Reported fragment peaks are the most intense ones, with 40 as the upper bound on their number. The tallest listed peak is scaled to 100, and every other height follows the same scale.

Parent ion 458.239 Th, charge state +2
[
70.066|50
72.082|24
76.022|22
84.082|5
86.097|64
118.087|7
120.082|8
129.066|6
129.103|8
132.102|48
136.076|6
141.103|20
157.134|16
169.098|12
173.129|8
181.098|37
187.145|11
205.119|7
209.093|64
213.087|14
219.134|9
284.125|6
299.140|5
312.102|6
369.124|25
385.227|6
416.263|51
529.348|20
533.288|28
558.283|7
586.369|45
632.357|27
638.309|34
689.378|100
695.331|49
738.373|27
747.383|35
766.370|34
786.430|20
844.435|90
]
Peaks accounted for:
ion	m/z
y1 +L	132.102
y4 +RGA	416.263
y5 +L	529.348
y6 +G	586.369
y7 +C	689.378
y8 +P	786.430
b2-H2O	209.093
b3-H2O	312.102
b4-H2O	369.124
b6-H2O	638.309
b7-H2O	695.331
b8-H2O	766.370
int GA	129.066
immonium P	70.066
immonium L/I	86.097
Best candidate: EPCGLRGAL - 0.99
Elemental formula: C38H66N12O12S; Matched intensity: 58%; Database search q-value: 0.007; Protein's organism: Homo sapiens; Observed mass: 914.463 Da

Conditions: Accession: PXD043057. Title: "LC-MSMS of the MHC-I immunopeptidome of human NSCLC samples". The sample was sourced from Homo sapiens. Recorded for this sample: material: lung tumor tissue; clinical group: non-small cell lung carcinoma; extract: MHC class I immunoprecipitation (W6/32), eluted peptides. No protease step here; the peptides were measured undigested. Tandem mass spectra were obtained on orbitrap.